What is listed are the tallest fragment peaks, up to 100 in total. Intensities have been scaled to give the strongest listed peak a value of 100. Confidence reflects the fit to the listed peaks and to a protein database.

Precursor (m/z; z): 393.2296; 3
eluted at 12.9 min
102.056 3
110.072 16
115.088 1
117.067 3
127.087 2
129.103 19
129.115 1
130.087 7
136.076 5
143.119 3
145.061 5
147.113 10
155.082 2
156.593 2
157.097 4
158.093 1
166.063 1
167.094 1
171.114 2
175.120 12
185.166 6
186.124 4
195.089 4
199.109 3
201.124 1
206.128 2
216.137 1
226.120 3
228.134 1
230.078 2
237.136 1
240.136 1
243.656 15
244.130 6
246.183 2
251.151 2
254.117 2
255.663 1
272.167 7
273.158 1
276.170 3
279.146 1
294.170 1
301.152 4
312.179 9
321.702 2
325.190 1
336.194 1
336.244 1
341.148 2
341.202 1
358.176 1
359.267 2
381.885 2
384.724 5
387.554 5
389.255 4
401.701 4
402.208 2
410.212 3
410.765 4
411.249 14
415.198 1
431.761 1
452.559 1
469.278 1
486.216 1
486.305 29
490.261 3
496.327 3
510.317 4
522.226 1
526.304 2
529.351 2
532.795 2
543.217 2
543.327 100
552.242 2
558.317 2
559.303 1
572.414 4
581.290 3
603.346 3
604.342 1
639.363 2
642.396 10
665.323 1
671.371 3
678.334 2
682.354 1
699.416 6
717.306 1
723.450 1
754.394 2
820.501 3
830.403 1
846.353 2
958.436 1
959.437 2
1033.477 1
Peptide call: KDNPNIHLVK (0.95)
Chemical formula: C52H88N16O15 | Monoisotopic mass: 1176.6615 Da | Share of listed intensity explained: 21% | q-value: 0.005 | Precursor neutral mass: 1176.667 Da | Specificity: one end was not made by the enzyme
Labelled peaks: {"y1+": 147.113, "y2+": 246.183, "y3+": 359.267, "y4+": 496.327, "y6+": 723.450, "y7+": 820.501, "b2+": 244.130, "b3+": 358.176, "b6+": 682.354, "b7++": 410.212, "y1-H2O+": 129.103, "y1-NH3+": 130.087, "b2-H2O+": 226.120, "b3-NH3+": 341.148, "b5-NH3+": 552.242, "b6-NH3+": 665.323, "b7-NH3++": 401.701, "a2+": 216.137, "parent-NH3+++": 387.554, "immonium H": 110.072}

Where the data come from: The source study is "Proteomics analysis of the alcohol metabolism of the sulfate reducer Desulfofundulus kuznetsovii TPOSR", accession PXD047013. Taxon: Desulfofundulus sp. TPOSR. Experimental condition: strain: TPOSR (DSM 110707); genome: GCF_011393055.1; material: cells; treatment: lactate (20 mM) as electron donor; time: mid-exponential phase. Digestion protease: trypsin. Run on Orbitrap Exploris 480, fragmented with HCD.